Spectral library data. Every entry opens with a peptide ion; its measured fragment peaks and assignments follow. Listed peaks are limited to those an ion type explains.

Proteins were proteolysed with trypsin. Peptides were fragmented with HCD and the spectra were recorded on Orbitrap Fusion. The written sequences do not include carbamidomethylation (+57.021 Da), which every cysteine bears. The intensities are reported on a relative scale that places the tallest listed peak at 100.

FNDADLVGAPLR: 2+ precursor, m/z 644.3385
120.081	89	immonium F
175.119	18	y1
185.165	20	int LV-CO
213.160	11	int LV
245.092	11	b2-NH3
262.118	27	b2
377.145	23	b3
385.256	25	y3
456.293	10	y4
513.314	100	y5
612.382	62	y6
725.466	33	y7
840.493	43	y8
911.529	19	y9
1026.555	31	y10
Assignment confidence: 99%

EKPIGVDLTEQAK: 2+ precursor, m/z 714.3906
129.102	100	y1-H2O
130.086	10	y1-NH3
147.113	17	y1
218.150	23	y2
240.134	77	b2-H2O
258.145	11	b2
268.165	14	int PIG
339.239	13	int KPI
346.208	14	y3
367.234	12	int PIGV
482.261	9	int PIGVD
576.299	11	y5
585.822	34	y11++
689.383	15	y6
804.409	24	y7
960.498	69	y9
1073.582	16	y10
1170.634	62	y11
Assignment confidence: 99%

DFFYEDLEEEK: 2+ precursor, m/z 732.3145
129.102	22	y1-H2O
130.086	11	y1-NH3
136.075	59	immonium Y
147.112	20	y1
201.123	20	int DL-CO
229.118	8	int DL
235.107	100	a2
258.145	8	y2-H2O
263.102	37	b2
276.155	8	y2
387.187	12	y3-H2O
405.198	11	y3
410.171	9	b3
534.240	11	y4
647.323	18	y5
762.352	11	y6
891.394	32	y7
1054.458	34	y8
1201.527	18	y9
Assignment confidence: 99%

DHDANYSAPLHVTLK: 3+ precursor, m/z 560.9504
147.113	49	y1
173.128	18	int VT-CO
187.144	16	int TL-CO
197.128	16	int TL-H2O
201.123	19	int VT
215.139	24	int TL
253.093	45	b2
260.197	16	y2
361.244	15	y3
368.120	13	b3
393.146	13	b7-H2O++
404.258	66	y7++
460.312	16	y4
553.199	31	b5
597.371	38	y5
710.456	14	y6
716.262	26	b6
785.284	16	b7-H2O
807.507	100	y7
878.544	18	y8
965.575	16	y9
Assignment confidence: 99%

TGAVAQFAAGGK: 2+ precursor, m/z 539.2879
120.081	16	immonium F
129.102	15	y1-H2O
130.086	5	y1-NH3
131.081	15	a2
143.118	17	int AV-CO
147.113	9	y1
159.076	67	b2
171.113	9	int AV
186.087	7	int AGG
187.107	5	y2-NH3
200.103	5	int AQ
204.134	7	y2
212.103	5	b3-H2O
228.134	5	int GAV
230.113	100	b3
261.156	22	y3
299.171	5	int VAQ
301.187	21	a4
329.182	14	b4
332.193	22	y4
347.172	5	int AQF
400.219	5	b5
403.230	18	y5
418.209	4	int AQFA
550.298	32	y6
661.331	14	y7-NH3
678.357	27	y7
749.394	100	y8
848.461	32	y9
919.498	10	y10
976.519	6	y11
Assignment confidence: 99%